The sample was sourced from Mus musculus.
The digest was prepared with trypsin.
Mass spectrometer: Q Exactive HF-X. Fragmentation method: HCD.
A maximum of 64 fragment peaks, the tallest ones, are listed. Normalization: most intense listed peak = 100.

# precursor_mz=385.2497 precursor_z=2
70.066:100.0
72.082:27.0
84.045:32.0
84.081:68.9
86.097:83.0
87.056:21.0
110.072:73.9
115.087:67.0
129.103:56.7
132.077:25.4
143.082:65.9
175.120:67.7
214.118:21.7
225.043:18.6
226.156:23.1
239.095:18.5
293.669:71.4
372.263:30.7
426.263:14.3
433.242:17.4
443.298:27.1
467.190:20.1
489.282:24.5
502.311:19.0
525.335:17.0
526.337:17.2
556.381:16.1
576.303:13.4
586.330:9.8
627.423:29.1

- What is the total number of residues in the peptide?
  8 residues.

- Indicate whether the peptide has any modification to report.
  No, there is none to report.

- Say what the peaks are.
  - P immonium, 70.066
- K-NH3 immonium, 84.081
- L/I immonium, 86.097
- a(2), 115.087
- y(1)-H2O, 129.103
- b(2), 143.082
- b(3), 214.118
- internal-PK, 226.156
- y(3), 372.263
- y(4), 443.298
- y(5), 556.381
- y(6), 627.423

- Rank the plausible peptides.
  * AAAIAPKK 95%